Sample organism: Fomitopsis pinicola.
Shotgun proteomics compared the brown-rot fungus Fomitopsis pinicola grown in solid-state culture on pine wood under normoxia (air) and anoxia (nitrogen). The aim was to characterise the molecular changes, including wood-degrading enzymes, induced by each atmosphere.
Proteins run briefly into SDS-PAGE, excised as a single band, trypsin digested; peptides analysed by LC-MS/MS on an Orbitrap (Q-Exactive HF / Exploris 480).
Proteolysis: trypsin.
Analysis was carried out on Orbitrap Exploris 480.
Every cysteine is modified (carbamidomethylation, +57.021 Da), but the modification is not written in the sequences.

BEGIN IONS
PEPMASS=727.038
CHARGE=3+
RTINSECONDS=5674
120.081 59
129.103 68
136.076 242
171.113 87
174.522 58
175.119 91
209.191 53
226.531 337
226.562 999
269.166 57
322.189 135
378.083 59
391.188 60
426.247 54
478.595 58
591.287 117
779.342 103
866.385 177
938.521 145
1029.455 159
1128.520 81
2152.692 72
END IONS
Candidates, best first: {"VAIICPNIGIVYSGMGPDFR": "fairly confident"}
Theoretical neutral mass: 2178.0966 Da
Cleavages seen: 9 of 19
Source protein: Proteasome subunit alpha type (FOMPIDRAFT_1025584, S8F268)
Measured neutral mass: 2178.092 Da
Interpreted peaks:
imm(F) 120.081
imm(Y) 136.076
b2 171.113
y1 175.119
y2 322.189
y5 591.287
y7 779.342
y8 866.385
b9 938.521
y9 1029.455
y10 1128.520